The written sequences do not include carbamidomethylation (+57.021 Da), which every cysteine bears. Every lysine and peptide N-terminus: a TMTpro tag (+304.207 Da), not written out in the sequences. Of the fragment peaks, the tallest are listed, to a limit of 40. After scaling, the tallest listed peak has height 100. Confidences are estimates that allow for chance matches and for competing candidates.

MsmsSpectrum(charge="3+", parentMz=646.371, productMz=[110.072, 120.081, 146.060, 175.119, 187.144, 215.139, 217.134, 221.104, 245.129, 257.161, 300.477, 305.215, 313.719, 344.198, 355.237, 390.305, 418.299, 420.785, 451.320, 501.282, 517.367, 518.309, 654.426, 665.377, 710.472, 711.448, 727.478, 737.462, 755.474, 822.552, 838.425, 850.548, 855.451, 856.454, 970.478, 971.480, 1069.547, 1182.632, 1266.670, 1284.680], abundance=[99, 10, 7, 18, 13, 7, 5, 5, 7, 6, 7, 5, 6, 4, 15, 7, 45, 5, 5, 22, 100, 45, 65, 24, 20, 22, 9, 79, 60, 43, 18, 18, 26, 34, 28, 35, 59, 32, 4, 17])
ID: IVHTLVDW(kyn)FPFVR
Assignment confidence: fairly confident
Could also be: none found
Mods: oxidation to kynurenine on W8
Explained intensity: 78%
Backbone bonds with an ion: 10 of 12
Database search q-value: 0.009
Observed mass: 1936.091 Da
Ions assigned: 175.12 -> y1 +R; 518.31 -> y4 +PFV; 665.38 -> y5 +F; 855.45 -> y6 +W(kyn); 970.48 -> y7 +D; 1069.55 -> y8 +V; 1182.63 -> y9 +L; 418.30 -> b1 +I; 517.37 -> b2 +V; 654.43 -> b3 +H; 755.47 -> b4 +T; 257.16 -> y2-NH3; 501.28 -> y4-NH3; 838.43 -> y6-NH3; 737.46 -> b4-H2O; 850.55 -> b5-H2O; 390.31 -> a1; 727.48 -> a4; 187.14 -> internal TL-CO; 215.14 -> internal TL; 217.13 -> internal FP-CO; 245.13 -> internal FP; 344.20 -> internal PFV; 110.07 -> imm(H); 120.08 -> imm(F); 305.22 -> cleaved tag

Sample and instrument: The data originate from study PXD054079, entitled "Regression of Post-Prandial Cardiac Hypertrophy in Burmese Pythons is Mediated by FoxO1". Organism of origin: Python bivittatus. The sample: material: heart ventricle tissue; mixed: pooled feeding timepoints (TMT multiplex). Peptides were produced with trypsin as the protease. The mass spectrometer used for acquisition was Q Exactive HF-X. Processing: isotope clusters collapsed and converted to charge 1; other peaks left as measured.